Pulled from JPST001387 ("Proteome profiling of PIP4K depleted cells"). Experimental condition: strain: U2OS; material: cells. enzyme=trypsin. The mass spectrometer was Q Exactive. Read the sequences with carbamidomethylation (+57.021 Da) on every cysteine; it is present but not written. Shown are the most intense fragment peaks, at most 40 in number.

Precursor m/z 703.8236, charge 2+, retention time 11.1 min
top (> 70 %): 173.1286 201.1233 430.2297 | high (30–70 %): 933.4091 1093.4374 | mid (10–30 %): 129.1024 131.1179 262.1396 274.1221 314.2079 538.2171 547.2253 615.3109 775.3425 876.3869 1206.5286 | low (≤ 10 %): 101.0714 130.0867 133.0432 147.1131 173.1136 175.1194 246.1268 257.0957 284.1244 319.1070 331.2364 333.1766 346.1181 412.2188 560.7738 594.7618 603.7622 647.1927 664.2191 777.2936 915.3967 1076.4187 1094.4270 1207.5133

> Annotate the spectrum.
m/z 147.1131: y1 +K
m/z 262.1396: y2 +D
m/z 333.1766: y3 +A
m/z 430.2297: y4 +P
m/z 615.3109: y6 +GQ
m/z 775.3425: y7 +C
m/z 876.3869: y8 +T
m/z 933.4091: y9 +G
m/z 1093.4374: y10 +C
m/z 547.2253: y10++
m/z 1206.5286: y11 +L
m/z 603.7622: y11++
m/z 201.1233: b2 +TV
m/z 314.2079: b3 +L
m/z 129.1024: y1-H2O
m/z 130.0867: y1-NH3
m/z 412.2188: y4-H2O
m/z 915.3967: y9-H2O
m/z 1076.4187: y10-NH3
m/z 538.2171: y10-H2O++
m/z 594.7618: y11-H2O++
m/z 173.1286: a2
m/z 246.1268: int LC-CO
m/z 274.1221: int LC
m/z 284.1244: int PAD
m/z 319.1070: int CGT
m/z 346.1181: int CGQ
m/z 101.0714: imm Q
m/z 133.0432: imm C(cam)

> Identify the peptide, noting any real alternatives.
TVLCGTCGQPADK
Confidence: 0.99

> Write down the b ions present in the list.
b2 and b3.

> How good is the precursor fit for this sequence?
-0.2 ppm, based on a calculated m/z of 703.8238.

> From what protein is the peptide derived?
Prelamin-A/C (LMNA, P02545), residues 585 to 597.